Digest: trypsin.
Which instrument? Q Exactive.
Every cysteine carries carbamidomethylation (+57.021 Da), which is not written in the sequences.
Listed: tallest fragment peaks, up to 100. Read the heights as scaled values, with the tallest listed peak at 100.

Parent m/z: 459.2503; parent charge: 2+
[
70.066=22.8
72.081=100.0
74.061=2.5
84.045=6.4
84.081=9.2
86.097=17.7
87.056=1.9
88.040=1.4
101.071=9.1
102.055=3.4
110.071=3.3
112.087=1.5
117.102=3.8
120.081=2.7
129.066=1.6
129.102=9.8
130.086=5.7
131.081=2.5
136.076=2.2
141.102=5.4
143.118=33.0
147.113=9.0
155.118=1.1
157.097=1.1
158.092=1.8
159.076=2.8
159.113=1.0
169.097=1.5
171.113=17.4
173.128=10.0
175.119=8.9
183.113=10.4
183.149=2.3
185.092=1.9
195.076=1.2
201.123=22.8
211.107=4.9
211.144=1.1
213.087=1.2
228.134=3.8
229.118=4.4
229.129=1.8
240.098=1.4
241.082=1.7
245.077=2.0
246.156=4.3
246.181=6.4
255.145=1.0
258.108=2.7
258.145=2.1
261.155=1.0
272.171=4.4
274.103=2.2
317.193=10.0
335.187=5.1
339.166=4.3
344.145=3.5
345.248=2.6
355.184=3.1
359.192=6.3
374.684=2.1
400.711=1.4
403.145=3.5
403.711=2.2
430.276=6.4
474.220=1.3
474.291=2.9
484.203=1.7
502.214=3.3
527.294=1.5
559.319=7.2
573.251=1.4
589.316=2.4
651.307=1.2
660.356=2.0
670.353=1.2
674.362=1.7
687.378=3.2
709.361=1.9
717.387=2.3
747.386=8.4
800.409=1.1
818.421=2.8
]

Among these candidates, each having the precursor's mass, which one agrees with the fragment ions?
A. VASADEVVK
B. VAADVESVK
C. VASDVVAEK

Candidate A. b and y ions matched in the spectrum: 11 for A, 5 for B and 6 for C.

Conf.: 0.99
Fragment matches: 147.113 [y1], 246.181 [y2], 345.248 [y3], 474.291 [y4], 589.316 [y5], 660.356 [y6], 747.386 [y7], 818.421 [y8], 171.113 [b2], 258.145 [b3], 573.251 [b6], 129.102 [y1-H2O], 130.086 [y1-NH3], 800.409 [y8-H2O], 400.711 [y8-H2O++], 143.118 [a2], 131.081 [int(AS-CO)], 159.076 [int(AS)], 201.123 [int(EV-CO)], 211.107 [int(EV-H2O)], 229.118 [int(EV)], 245.077 [int(DE)], 274.103 [int(SAD)], 344.145 [int(DEV)], 403.145 [int(SADE)], 72.081 [Imm-V], 84.045 [Imm-E-H2O], 84.081 [Imm-K-NH3], 88.040 [Imm-D], 102.055 [Imm-E]